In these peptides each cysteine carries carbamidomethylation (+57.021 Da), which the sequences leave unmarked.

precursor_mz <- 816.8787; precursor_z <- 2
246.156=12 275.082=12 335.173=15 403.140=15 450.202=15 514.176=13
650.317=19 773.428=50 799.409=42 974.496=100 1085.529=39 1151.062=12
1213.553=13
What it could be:
1) GGCGAQQPNITVDGMK (prob. 0.90)
PTMs: only the fixed ones; Formula: C65H109N21O24S2; Calculated mass: 1631.7396 Da; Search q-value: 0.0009; Precursor neutral mass: 1631.743 Da; Order not shown by the fragments: G1-C3, G4-A5, P8-I10, T11-V12, G14-K16
Explained peaks: b3 = 275.082 | y3 = 335.173 | b5 = 403.140 | y4 = 450.202 | b6-NH3 = 514.176 | y6 = 650.317 | y9 = 974.496 | y10-NH3 = 1085.529

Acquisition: Digestion enzyme: trypsin. Which instrument? Q Exactive.